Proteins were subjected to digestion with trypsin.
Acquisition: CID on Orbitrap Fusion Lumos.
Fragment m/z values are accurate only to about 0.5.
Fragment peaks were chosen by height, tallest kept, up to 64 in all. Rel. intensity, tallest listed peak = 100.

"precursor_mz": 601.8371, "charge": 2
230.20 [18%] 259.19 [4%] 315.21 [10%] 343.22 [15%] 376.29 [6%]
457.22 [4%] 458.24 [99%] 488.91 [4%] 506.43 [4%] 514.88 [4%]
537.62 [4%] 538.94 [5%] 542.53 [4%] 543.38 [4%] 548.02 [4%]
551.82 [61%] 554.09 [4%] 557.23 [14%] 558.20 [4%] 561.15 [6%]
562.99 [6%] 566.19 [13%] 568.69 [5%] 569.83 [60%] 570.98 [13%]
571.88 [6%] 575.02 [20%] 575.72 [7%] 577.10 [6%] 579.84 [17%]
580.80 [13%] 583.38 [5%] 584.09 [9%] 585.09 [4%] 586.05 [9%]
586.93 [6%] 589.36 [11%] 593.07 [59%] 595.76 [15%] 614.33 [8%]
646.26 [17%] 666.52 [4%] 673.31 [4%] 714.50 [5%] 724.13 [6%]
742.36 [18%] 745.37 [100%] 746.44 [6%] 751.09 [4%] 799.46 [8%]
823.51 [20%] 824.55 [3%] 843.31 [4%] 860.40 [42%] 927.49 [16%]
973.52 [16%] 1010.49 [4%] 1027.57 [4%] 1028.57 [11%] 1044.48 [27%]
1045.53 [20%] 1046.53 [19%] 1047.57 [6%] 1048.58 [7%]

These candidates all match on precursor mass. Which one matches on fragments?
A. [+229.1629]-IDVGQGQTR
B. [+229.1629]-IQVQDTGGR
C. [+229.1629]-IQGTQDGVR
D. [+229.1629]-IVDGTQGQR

Result: A, [+229.1629]-IDVGQGQTR.

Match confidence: 99%
Ions assigned:
ion	m/z
y7	745.37
b2	458.24
precursor-H2O++	593.07
y8	860.40
b5	742.36
y6	646.26
b7	927.49
b1	343.22
b3	557.23
y5	589.36
b8	1028.57
a1	315.21
b6	799.46
b4	614.33
y7 isotope	746.44
b3 isotope	558.20
y8-NH3	843.31
b8-H2O	1010.49
y2-NH3	259.19